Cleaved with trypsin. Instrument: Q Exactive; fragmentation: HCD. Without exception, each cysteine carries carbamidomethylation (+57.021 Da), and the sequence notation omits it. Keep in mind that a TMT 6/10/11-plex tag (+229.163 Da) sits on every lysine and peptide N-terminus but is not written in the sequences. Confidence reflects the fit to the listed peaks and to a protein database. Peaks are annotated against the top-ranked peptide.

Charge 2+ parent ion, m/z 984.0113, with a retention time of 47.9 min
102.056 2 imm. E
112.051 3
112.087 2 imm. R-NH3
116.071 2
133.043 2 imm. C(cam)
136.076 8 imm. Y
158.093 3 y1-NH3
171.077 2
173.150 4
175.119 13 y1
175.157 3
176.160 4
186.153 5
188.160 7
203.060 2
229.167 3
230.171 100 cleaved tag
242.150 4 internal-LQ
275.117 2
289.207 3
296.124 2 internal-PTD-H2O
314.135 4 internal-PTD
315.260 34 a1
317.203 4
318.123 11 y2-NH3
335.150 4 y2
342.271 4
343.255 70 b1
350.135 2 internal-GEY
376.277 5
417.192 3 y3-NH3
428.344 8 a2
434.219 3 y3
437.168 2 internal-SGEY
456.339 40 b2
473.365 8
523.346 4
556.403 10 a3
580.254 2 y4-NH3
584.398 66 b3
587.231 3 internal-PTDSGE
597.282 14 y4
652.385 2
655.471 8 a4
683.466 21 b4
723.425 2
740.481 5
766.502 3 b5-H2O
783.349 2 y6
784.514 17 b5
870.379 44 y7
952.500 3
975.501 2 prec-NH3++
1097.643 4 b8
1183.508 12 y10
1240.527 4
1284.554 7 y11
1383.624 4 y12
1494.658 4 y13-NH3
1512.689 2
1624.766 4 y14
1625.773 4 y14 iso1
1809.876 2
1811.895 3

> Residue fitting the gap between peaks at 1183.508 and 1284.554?
Observed difference: 101.046. Matching residue: threonine (T). Residue mass: 101.048.

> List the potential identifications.
1) LLQVTPTDSGEYVCR 0.99

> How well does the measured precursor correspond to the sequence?
Theoretical m/z = 984.0089, thus error = +2.4 ppm.

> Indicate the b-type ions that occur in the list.
b1, b2, b3, b4, b5 and b8.